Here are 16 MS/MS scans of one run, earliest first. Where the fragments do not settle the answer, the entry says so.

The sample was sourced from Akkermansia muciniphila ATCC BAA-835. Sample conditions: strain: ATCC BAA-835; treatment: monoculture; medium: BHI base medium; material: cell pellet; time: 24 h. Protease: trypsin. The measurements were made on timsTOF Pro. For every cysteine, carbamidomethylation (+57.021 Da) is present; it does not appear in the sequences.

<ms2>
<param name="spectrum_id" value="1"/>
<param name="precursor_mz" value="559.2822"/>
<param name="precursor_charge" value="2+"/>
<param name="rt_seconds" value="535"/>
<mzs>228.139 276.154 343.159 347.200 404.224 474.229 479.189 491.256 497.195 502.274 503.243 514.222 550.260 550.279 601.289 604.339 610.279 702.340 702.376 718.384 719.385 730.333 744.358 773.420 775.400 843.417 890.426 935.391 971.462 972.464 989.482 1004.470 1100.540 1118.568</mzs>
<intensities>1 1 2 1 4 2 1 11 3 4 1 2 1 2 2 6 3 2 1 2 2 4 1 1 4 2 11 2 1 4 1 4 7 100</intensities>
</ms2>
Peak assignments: {"y3": 347.200, "y4": 404.224, "y5": 491.256, "y6": 604.339, "y7": 718.384, "y8": 775.400, "y9": 890.426, "y10": 1004.470, "b3": 343.159, "b5": 514.222, "y5-NH3": 474.229, "b5-NH3": 497.195, "b6-NH3": 610.279, "precursor-H2O++": 550.279}
Call: INDGNLSGATR - very strong
Mods: none
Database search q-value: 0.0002
Observed mass: 1116.550 Da

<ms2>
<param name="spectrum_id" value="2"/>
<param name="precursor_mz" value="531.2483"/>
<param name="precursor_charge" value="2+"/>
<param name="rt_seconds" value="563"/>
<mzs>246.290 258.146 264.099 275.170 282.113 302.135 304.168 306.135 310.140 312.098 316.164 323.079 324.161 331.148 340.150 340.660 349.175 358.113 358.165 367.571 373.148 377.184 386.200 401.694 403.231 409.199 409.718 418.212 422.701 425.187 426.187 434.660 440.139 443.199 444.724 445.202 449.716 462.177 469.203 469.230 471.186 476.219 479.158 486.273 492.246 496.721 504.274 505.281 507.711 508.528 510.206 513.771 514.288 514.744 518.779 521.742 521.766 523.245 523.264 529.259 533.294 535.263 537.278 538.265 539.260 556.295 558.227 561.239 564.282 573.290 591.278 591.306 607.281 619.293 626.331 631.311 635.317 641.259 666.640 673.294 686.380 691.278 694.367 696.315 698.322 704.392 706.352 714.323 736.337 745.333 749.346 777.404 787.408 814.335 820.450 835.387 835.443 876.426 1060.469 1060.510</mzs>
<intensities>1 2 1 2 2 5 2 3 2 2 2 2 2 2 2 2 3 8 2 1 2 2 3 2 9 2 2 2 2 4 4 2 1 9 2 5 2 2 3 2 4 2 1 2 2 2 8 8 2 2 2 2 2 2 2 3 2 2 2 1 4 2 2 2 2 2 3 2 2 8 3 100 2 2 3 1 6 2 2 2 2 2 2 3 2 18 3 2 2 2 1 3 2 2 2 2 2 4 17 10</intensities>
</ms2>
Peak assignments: {"y2": 275.170, "y4": 403.231, "y5": 504.274, "y6": 591.306, "y7": 704.392, "y8": 835.443, "b3": 358.113, "b4": 471.186, "b5": 558.227, "y2-NH3": 258.146, "y4-NH3": 386.200, "y5-H2O": 486.273, "y6-H2O": 573.290, "y7-H2O": 686.380, "b6-H2O": 641.259}
Call: [-18.0106]-EDMISTGAQK - moderate
Observed mass: 1060.482 Da

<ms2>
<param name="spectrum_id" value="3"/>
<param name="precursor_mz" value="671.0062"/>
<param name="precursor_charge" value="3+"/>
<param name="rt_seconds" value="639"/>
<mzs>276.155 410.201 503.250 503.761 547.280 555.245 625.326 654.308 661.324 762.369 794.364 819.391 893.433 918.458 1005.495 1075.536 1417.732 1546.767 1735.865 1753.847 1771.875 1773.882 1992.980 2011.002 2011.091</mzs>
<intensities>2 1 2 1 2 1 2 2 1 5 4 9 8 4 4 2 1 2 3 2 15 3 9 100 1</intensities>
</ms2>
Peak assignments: {"y2": 276.155, "y4": 547.280, "y6": 661.324, "y7": 762.369, "y8": 819.391, "y8++": 410.201, "y9": 918.458, "y10": 1005.495, "y10++": 503.250, "y14": 1417.732, "y15": 1546.767, "y17": 1771.875, "b7": 794.364, "b8": 893.433, "b9++": 503.761, "b12++": 625.326, "b17": 1735.865, "y17-H2O": 1753.847, "b10-H2O": 1075.536, "precursor": 2011.002, "internal PQEAEV": 654.308}
Call: [-18.0106]-EKPQEAEVISVGTGGRDEK - moderate
Observed mass: 2009.997 Da

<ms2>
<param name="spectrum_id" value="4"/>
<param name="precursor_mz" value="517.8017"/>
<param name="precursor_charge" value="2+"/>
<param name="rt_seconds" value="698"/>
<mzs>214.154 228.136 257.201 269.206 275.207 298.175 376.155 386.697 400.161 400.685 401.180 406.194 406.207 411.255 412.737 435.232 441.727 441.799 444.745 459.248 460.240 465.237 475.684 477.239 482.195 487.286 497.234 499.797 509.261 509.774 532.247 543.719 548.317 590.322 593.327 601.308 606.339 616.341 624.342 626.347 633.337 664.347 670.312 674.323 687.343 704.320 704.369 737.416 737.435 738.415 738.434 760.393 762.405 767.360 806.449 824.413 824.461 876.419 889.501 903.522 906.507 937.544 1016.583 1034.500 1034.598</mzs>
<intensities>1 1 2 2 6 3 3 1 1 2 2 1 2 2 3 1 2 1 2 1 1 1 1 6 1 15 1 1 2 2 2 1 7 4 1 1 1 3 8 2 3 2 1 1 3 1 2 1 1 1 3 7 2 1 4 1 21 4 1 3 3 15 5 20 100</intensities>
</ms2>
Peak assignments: {"y2": 275.207, "y4": 487.286, "y5": 624.342, "y6": 737.435, "y7": 824.461, "y7++": 412.737, "y8": 937.544, "b3": 298.175, "b4": 411.255, "b5": 548.317, "b7": 760.393, "b8++": 444.745, "y5-H2O": 606.339, "y7-H2O": 806.449, "precursor": 1034.598, "internal SIHP": 435.232}
Call: PLSIHPDKK - very strong
Mods: none
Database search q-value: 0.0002
Observed mass: 1033.589 Da

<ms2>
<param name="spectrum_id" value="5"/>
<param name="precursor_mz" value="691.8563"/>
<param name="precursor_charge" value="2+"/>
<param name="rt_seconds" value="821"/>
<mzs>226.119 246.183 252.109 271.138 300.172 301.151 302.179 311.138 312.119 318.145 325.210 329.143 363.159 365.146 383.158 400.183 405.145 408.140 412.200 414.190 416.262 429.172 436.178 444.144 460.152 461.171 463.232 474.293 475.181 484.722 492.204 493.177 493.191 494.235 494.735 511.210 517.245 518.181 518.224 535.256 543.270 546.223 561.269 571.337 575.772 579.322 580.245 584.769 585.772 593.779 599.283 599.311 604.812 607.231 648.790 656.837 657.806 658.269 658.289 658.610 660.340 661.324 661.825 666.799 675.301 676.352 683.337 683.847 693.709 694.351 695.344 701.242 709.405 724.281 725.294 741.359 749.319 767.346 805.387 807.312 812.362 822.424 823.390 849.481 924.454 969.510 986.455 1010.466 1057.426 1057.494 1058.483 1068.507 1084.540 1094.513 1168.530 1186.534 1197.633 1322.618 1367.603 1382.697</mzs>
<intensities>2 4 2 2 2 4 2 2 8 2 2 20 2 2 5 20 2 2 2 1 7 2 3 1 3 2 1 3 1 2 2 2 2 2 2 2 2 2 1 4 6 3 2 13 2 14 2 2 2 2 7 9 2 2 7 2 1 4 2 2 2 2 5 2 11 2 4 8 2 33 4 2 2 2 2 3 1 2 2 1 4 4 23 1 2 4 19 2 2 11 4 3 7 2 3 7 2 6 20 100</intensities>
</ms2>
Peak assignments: {"y2": 246.183, "y4": 474.293, "y5": 571.337, "y8": 969.510, "y9": 1084.540, "y10": 1197.633, "y10++": 599.311, "b4": 414.190, "b5": 561.269, "b6": 675.301, "b7": 812.362, "b6-NH3": 658.289, "b9-NH3++": 511.210, "precursor-NH3++": 683.337, "precursor": 1382.697}
Call: ANLDFNHPEVVK - moderate
Observed mass: 1381.698 Da

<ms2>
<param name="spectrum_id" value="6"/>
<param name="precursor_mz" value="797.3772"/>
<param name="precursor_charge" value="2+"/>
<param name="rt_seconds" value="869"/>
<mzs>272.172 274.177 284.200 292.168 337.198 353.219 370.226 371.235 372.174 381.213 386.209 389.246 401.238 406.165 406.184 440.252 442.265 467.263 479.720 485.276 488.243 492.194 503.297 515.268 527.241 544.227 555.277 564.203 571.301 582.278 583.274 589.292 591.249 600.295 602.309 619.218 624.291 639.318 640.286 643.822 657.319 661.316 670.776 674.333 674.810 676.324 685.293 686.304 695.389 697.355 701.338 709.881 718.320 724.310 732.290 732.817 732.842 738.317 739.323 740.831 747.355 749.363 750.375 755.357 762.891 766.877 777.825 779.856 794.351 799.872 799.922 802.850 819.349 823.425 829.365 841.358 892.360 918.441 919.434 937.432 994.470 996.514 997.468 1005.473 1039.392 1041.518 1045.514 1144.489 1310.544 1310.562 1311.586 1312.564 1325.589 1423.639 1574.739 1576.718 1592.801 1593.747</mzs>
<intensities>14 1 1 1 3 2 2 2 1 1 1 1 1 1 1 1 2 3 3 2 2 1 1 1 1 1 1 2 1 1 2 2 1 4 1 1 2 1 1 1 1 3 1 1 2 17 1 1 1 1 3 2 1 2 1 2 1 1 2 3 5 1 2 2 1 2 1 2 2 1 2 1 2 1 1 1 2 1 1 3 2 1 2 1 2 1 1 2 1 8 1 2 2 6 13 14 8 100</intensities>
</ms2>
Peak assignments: {"y2": 272.172, "y4": 488.243, "y5": 589.292, "y6": 676.324, "y7": 747.355, "y8": 937.432, "y9": 994.470, "y12": 1310.562, "y13": 1423.639, "y14++": 740.831, "b3": 284.200, "b4": 371.235, "b5": 485.276, "b6": 600.295, "b7": 657.319, "b9": 918.441, "b10": 1005.473, "y8-H2O": 919.434, "b4-H2O": 353.219, "b5-H2O": 467.263, "b6-H2O": 582.278, "b6-NH3": 583.274, "b7-H2O": 639.318, "b7-NH3": 640.286, "precursor": 1593.747}
Call: LGISNDGW[+3.9949]ASTTDPR - strong
Mods: oxidation to kynurenine on W8
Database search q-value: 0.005
Observed mass: 1592.740 Da

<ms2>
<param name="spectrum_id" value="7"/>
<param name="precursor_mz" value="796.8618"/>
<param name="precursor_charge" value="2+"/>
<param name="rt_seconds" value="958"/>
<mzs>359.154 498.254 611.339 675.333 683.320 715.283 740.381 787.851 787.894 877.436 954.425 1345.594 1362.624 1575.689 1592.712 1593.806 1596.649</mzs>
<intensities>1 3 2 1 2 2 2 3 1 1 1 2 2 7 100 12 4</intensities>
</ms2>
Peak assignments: {"y4": 498.254, "y5": 611.339, "y6": 740.381, "y7": 877.436, "y11": 1362.624, "b3": 359.154, "y11-NH3": 1345.594, "precursor-H2O++": 787.851, "precursor": 1592.712}
Call: TEQNDQHEITSYK - strong
Mods: none
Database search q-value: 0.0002
Observed mass: 1591.709 Da

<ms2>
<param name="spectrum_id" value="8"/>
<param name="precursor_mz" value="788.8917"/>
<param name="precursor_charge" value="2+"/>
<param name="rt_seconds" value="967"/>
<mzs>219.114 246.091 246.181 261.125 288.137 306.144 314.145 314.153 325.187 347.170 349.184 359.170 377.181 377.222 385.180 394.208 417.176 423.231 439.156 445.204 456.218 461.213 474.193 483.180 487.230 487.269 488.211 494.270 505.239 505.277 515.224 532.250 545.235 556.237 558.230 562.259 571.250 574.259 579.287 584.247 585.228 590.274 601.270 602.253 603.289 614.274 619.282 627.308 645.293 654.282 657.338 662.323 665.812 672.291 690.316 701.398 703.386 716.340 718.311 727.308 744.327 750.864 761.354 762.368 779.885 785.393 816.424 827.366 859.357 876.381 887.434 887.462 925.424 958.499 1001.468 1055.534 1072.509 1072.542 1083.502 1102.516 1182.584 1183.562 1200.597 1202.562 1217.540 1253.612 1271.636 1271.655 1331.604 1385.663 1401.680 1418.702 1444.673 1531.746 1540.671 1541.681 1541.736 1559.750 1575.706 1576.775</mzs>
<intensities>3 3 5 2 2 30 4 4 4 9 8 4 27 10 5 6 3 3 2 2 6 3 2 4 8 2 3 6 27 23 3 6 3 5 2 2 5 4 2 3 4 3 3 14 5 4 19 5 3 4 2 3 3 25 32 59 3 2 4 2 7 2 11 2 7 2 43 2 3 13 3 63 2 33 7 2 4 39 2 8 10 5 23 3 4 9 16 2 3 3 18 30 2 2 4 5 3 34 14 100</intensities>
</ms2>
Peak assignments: {"y2": 246.181, "y3": 377.222, "y4": 505.277, "y6": 701.398, "y7": 816.424, "y8": 887.462, "y9": 958.499, "y10": 1072.542, "y11": 1200.597, "y12": 1271.636, "y13": 1418.702, "b3": 306.144, "b4": 377.181, "b5": 505.239, "b6": 619.282, "b7": 690.316, "b8": 761.354, "b9": 876.381, "b11": 1072.509, "b13": 1331.604, "y4-H2O": 487.269, "y11-H2O": 1182.584, "y11-NH3": 1183.562, "y12-H2O": 1253.612, "y13-NH3": 1401.680, "b3-H2O": 288.137, "b4-H2O": 359.170, "b5-H2O": 487.230, "b5-NH3": 488.211, "b6-H2O": 601.270, "b6-NH3": 602.253, "b8-NH3": 744.327, "b9-NH3": 859.357, "a4": 349.184, "a7": 662.323, "precursor-H2O++": 779.885, "precursor": 1576.775, "internal AF": 219.114, "internal AQN": 314.145, "internal PVQ": 325.187, "internal FAQ": 347.170, "internal AQNA": 385.180, "internal FAQN": 461.213}
Call: SAFAQNAADPVQMVK - very strong
Mods: none
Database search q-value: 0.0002
Observed mass: 1575.769 Da

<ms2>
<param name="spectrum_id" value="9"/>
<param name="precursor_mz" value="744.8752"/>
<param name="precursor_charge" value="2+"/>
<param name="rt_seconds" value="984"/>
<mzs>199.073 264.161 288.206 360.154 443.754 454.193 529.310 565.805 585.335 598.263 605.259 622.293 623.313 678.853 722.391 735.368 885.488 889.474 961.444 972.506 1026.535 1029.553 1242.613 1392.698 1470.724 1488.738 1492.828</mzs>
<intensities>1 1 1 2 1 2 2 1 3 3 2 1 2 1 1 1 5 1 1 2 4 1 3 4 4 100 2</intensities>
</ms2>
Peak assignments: {"y8": 889.474, "y9": 1026.535, "y11": 1242.613, "b5": 598.263, "precursor-NH3++": 735.368}
Call: MLSEHGWESAVLK with an M+2 precursor - moderate
Observed mass: 1487.736 Da (M+2 peak)

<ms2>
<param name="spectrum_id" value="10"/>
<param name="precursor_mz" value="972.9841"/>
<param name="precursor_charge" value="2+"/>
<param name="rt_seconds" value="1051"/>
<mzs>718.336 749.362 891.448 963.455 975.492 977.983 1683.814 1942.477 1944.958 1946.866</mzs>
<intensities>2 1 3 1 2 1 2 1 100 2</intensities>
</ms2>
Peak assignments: {"y18++": 891.448, "b7": 718.336, "precursor": 1944.958}
Call: YPAGSELPAADKVVDAEGR - weak
Observed mass: 1943.954 Da

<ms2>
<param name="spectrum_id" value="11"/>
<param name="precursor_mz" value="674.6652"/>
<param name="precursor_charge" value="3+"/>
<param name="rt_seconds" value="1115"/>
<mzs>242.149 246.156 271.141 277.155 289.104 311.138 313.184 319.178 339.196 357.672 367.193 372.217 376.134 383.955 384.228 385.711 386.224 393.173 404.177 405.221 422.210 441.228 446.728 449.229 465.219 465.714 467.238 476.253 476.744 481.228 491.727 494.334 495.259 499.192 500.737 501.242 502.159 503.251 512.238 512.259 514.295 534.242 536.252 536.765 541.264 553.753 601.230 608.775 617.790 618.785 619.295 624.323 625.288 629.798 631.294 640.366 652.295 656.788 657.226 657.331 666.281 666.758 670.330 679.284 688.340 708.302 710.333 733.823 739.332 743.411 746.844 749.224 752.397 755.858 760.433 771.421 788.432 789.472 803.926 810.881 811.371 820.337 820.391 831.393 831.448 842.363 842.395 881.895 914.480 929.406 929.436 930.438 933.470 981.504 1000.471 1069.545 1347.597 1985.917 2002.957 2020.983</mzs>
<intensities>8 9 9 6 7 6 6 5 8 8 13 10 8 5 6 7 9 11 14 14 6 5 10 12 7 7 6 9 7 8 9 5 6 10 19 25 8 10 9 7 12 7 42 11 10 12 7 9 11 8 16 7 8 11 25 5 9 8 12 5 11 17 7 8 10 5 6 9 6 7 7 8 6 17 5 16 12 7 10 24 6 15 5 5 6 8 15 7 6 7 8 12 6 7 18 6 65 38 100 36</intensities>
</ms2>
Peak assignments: {"y4": 534.242, "y5": 631.294, "y6++": 357.672, "y7": 842.395, "y8": 929.436, "y8++": 465.219, "y9": 1000.471, "y9++": 500.737, "y10++": 536.252, "y11++": 617.790, "y13++": 755.858, "b3": 271.141, "b4": 384.228, "b7": 788.432, "y9-H2O++": 491.727, "y11-H2O++": 608.775, "y13-H2O++": 746.844, "y14-H2O++": 810.881, "y14-NH3++": 811.371, "b4-NH3": 367.193, "b5-NH3": 495.259, "b6-H2O": 657.331, "b8-H2O": 933.470, "a7": 760.433, "internal ALQ": 313.184, "internal YAAS": 393.173}
Call: QAALQYLYAASQT[-18.0106]PETER - moderate; QAALQYLYAAS[-18.0106]QTPETER - very weak
The doubt is over which residue is modified.
Observed mass: 2020.974 Da

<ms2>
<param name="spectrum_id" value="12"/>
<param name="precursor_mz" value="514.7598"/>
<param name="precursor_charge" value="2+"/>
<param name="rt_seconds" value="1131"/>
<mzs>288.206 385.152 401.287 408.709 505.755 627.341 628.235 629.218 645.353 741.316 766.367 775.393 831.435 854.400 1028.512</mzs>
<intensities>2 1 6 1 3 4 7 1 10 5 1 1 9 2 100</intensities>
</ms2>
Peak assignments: {"y2": 288.206, "y3": 401.287, "y5": 645.353, "y6": 831.435, "b5": 628.235, "b6": 741.316, "b7": 854.400, "y5-H2O": 627.341, "precursor-H2O++": 505.755, "precursor": 1028.512, "internal S[-18.0106]WE": 385.152}
Call: QS[-18.0106]WEDLIR - strong
Mods: dehydration on S2
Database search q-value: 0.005
Observed mass: 1027.505 Da

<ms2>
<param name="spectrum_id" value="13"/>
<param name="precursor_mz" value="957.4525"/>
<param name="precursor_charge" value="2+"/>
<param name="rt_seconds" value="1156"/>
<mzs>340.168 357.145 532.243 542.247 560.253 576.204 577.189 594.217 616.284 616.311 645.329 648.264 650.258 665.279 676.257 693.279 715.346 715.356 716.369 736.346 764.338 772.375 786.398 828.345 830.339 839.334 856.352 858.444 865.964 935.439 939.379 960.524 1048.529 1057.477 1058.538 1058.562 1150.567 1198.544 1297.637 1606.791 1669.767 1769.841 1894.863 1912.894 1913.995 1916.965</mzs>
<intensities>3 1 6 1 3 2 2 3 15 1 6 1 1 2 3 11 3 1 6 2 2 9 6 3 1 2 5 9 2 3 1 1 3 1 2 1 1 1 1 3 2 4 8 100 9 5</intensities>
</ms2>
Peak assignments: {"y5": 616.284, "y6": 715.356, "y7": 772.375, "y8": 935.439, "y9": 1048.529, "b5": 560.253, "b7": 764.338, "b11": 1198.544, "b12": 1297.637, "b5-H2O": 542.247, "a7": 736.346, "precursor": 1912.894}
Call: IEESTGFTLYGVPCPSR with an M+1 precursor - strong
Mods: only the fixed ones
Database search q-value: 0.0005
Observed mass: 1912.890 Da (M+1 peak)

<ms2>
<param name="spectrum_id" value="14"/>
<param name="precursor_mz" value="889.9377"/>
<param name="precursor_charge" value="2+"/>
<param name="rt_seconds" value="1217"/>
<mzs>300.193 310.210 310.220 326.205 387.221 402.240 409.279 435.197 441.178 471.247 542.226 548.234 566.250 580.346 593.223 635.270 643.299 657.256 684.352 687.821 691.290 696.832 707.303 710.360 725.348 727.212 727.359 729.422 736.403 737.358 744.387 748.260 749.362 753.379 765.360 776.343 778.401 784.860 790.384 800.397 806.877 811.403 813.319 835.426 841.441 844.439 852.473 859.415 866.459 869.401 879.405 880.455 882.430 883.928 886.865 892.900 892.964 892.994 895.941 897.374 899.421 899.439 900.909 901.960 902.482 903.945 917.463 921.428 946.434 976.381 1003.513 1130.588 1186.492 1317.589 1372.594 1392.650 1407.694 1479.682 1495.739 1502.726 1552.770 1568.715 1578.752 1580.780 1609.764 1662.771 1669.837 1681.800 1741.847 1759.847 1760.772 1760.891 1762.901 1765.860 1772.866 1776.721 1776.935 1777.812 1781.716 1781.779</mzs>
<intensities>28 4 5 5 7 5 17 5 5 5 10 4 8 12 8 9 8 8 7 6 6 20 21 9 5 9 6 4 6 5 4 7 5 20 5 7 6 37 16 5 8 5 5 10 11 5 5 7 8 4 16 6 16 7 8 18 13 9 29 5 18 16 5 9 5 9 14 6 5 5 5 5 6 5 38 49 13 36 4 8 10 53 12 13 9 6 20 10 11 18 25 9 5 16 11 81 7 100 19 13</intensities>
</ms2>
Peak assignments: {"y3": 402.240, "y12": 1392.650, "y12++": 696.832, "y13": 1479.682, "y14": 1578.752, "b3": 300.193, "b4": 387.221, "y12-H2O++": 687.821}
Call: SIVSP[+15.9949]GYGWDLGELNR - very weak; SIVSPGYGW[+15.9949]DLGELNR - very weak
The doubt is over which residue is modified.
Observed mass: 1777.861 Da

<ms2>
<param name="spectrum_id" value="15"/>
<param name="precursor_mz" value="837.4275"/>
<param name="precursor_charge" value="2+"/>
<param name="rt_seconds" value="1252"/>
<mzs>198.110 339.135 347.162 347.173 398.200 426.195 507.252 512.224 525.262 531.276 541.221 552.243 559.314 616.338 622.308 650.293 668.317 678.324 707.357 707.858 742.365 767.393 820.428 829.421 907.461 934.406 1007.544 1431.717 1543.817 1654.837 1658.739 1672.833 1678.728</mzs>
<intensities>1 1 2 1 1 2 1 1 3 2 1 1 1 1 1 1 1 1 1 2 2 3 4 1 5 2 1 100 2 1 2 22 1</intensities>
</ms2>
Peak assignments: {"y3": 347.162, "y5": 559.314, "y6": 616.338, "y8": 820.428, "y9": 907.461, "y15": 1431.717, "b7": 668.317, "b8": 767.393, "y15-H2O++": 707.357, "y15-NH3++": 707.858, "internal PGDGV": 426.195, "internal PGDGVV": 525.262}
Call: EIPGDGVVSGFGLVDGR - strong
Mods: none
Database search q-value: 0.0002
Observed mass: 1672.840 Da

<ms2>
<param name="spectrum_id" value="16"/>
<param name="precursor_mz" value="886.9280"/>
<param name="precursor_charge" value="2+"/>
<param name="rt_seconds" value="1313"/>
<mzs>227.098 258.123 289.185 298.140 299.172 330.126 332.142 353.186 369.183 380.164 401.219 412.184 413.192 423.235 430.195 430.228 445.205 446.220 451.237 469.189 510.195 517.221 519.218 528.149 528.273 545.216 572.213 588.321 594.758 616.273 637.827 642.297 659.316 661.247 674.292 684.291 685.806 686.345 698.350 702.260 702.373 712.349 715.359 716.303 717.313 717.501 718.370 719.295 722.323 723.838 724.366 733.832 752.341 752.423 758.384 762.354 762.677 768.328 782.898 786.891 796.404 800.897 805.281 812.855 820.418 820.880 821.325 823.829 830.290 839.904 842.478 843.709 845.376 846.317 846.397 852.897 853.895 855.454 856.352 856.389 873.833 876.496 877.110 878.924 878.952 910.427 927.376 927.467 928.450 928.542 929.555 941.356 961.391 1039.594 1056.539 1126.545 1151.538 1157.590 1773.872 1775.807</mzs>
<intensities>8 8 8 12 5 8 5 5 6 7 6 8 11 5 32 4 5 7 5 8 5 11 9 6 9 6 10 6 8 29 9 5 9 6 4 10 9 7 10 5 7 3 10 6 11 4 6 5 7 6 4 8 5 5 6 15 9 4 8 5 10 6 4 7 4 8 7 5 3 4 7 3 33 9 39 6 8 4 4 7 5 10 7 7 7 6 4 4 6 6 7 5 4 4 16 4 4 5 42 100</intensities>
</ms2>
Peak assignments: {"y4": 430.195, "y5": 616.273, "y8": 927.467, "b3": 299.172, "b8": 846.397, "b10": 1056.539, "b11": 1157.590, "y4-H2O": 412.184, "y8-NH3": 910.427, "b4-NH3": 353.186}
Call: LNAASEM[+15.9949]IPITWPEAN - weak
Observed mass: 1771.841 Da